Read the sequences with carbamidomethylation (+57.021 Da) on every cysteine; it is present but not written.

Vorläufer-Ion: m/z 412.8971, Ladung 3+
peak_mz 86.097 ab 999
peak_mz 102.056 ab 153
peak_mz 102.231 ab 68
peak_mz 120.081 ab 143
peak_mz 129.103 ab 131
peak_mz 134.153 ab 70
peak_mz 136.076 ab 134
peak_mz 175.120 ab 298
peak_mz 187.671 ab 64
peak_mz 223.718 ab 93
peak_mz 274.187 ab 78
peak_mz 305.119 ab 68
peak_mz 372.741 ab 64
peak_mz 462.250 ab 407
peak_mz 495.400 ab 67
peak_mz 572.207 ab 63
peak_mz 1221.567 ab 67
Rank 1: KLYQELGMVR - 90%
PTMs: none; Chemical formula: C55H93N15O15S; Mass error: -0.1 ppm; Intensity explained: 70%; Bond coverage: 3 of 9; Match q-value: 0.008; Taxon: Sordaria macrospora; Residues whose order the peaks leave open: K1-L6, G7-M8
Marked peaks: 86.10 is immonium L/I | 462.25 is y4 | 175.12 is y1 | 102.06 is immonium E | 136.08 is immonium Y | 274.19 is y2

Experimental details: The biological material was derived from Sordaria macrospora. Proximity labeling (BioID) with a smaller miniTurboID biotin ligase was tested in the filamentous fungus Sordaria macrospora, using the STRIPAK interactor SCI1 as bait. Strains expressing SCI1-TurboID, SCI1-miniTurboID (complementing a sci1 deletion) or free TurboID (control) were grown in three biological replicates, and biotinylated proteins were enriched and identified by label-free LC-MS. Sample conditions: material: mycelium, biotin affinity-enriched proteins; medium: Biomalt maize medium. The peptides result from digestion with trypsin. The peptides were measured on Q Exactive HF. Where isotope peaks gave a fragment's charge, it was converted to its singly charged m/z.